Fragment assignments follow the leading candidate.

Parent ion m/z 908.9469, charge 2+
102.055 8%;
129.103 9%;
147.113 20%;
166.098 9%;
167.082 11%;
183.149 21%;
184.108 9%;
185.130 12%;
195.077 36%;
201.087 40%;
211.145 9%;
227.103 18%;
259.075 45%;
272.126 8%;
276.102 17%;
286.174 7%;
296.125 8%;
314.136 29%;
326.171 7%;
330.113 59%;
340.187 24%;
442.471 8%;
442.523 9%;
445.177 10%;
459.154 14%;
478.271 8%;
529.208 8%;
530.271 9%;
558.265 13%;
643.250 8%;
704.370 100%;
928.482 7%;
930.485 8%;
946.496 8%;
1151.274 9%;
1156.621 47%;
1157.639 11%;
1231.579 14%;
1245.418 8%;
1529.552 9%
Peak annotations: [(147.113, "y1 +K"), (478.271, "y4 +SMI"), (704.370, "y6 +PE"), (946.496, "y8 +EL"), (1156.621, "y10 +PI"), (276.102, "b2 +QM(ox)"), (129.103, "y1-H2O"), (928.482, "y8-H2O"), (259.075, "b2-NH3"), (330.113, "b3-NH3"), (459.154, "b4-NH3"), (529.208, "b5-H2O"), (643.250, "b6-H2O"), (183.149, "internal PI-CO"), (201.087, "internal AE"), (211.145, "internal PI"), (227.103, "internal PE"), (272.126, "internal AEA"), (296.125, "internal PES-H2O"), (314.136, "internal PES"), (340.187, "internal PIE"), (445.177, "internal PESM"), (558.265, "internal PESMI"), (102.055, "Imm-E")]
Possible sequences:
1. QM(ox)AEANPIELPESMIK	0.90
Chemical formula: C77H129N19O27S2; Calculated mass: 1815.8747 Da; Error: +2.5 ppm; Explained intensity: 75%; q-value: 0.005; Order taken from the database: Q1-M2, A3-N6, P7-I8, E9-L10, P11-E12, S13-I15

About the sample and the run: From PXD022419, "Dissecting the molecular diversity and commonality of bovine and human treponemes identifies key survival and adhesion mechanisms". The peptides result from digestion with trypsin. MS/MS acquired on Q Exactive.